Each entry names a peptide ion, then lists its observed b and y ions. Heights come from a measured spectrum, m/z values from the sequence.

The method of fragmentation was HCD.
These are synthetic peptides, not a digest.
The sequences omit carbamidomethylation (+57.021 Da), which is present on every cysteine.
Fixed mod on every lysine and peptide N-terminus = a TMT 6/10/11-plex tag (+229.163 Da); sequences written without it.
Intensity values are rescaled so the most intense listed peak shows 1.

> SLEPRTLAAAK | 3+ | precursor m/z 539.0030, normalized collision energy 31
1. 317.202, 0.020 (b_1)
2. 376.276, 0.030 (y_1)
3. 406.745, 0.040 (b_5++)
4. 430.286, 0.040 (b_2)
5. 447.313, 0.050 (y_2)
6. 457.269, 0.010 (b_6++)
7. 518.350, 0.080 (y_3)
8. 528.840, 1.000 (y_8++)
9. 559.329, 0.510 (b_3)
10. 589.387, 0.070 (y_4)
11. 649.903, 0.020 (y_10++)
12. 702.471, 0.020 (y_5)
13. 803.519, 0.040 (y_6)

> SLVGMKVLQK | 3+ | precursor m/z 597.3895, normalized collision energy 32
1. 317.202, 0.330 (b_1)
2. 376.276, 0.620 (y_1)
3. 430.286, 0.330 (b_2)
4. 504.334, 0.410 (y_2)
5. 529.355, 0.350 (b_3)
6. 537.376, 0.150 (y_5++)
7. 537.841, 0.410 (b_6++)
8. 586.376, 0.100 (b_4)
9. 587.375, 1.000 (b_7++)
10. 602.896, 0.120 (y_6++)
11. 617.418, 0.430 (y_3)
12. 631.407, 0.710 (y_7++)
13. 643.917, 0.500 (b_8++)
14. 680.941, 0.440 (y_8++)
15. 707.946, 0.270 (b_9++)
16. 716.487, 0.330 (y_4)
17. 737.483, 0.370 (y_9++)

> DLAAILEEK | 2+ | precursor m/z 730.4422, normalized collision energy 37
1. 345.197, 0.790 (b_1)
2. 376.276, 0.420 (y_1)
3. 458.281, 0.450 (b_2)
4. 505.318, 0.390 (y_2)
5. 529.318, 0.690 (b_3)
6. 600.355, 1.000 (b_4)
7. 634.361, 0.380 (y_3)
8. 713.440, 0.730 (b_5)
9. 747.445, 0.600 (y_4)
10. 826.524, 0.310 (b_6)
11. 860.529, 0.310 (y_5)
12. 931.566, 0.330 (y_6)
13. 955.566, 0.280 (b_7)
14. 1002.603, 0.310 (y_7)
15. 1084.609, 0.160 (b_8)
16. 1115.687, 0.230 (y_8)

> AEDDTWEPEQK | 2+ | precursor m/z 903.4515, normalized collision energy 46
1. 301.207, 0.350 (b_1)
2. 376.276, 0.240 (y_1)
3. 430.250, 0.240 (b_2)
4. 504.334, 0.190 (y_2)
5. 545.277, 0.450 (b_3)
6. 633.377, 0.060 (y_3)
7. 660.304, 1.000 (b_4)
8. 730.430, 0.270 (y_4)
9. 761.352, 0.250 (b_5)
10. 859.472, 0.020 (y_5)
11. 947.431, 0.060 (b_6)
12. 1076.473, 0.040 (b_7)